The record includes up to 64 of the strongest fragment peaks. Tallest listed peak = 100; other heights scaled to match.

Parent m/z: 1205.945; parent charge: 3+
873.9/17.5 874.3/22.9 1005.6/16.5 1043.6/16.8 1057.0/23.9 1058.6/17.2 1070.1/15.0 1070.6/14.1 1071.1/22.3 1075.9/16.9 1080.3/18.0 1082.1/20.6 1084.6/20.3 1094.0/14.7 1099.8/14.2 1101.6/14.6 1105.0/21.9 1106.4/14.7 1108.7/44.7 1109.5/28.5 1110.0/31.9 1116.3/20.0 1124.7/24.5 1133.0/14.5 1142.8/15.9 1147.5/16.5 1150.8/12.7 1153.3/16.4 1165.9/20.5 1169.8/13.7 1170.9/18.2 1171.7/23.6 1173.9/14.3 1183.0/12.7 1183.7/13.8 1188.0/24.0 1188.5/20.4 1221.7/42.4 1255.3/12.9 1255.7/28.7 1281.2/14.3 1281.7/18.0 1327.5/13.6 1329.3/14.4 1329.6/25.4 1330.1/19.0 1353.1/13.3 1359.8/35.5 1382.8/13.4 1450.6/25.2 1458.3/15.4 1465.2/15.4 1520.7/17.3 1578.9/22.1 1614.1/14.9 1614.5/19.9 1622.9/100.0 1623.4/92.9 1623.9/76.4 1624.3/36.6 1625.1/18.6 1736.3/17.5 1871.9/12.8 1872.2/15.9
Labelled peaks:
- y10, 1108.7
- y11 +I, 1221.7
- y14 +ADL, 1520.7
- y17++ +PAG, 873.9
- y21++, 1110.0
- y27++, 1465.2
- y10 isotope, 1109.5
Candidate sequences:
  DSGIPFAIVRPC[Propionamide]ALTEEPAGADLIFEQGDNITGK, 30%
Neutral mass: 3614.813 Da

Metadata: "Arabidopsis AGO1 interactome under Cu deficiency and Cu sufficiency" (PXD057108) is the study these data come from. This one is from Arabidopsis thaliana. Conditions of this sample: strain: Col-0; material: seedlings; time: 12 days growth; extract: Strep-Tactin affinity purification of TST-AGO1 complexes. The proteins underwent trypsin digestion. MS/MS on Orbitrap Fusion, fragmentation by CID. Fragment tolerance: 0.5 m/z.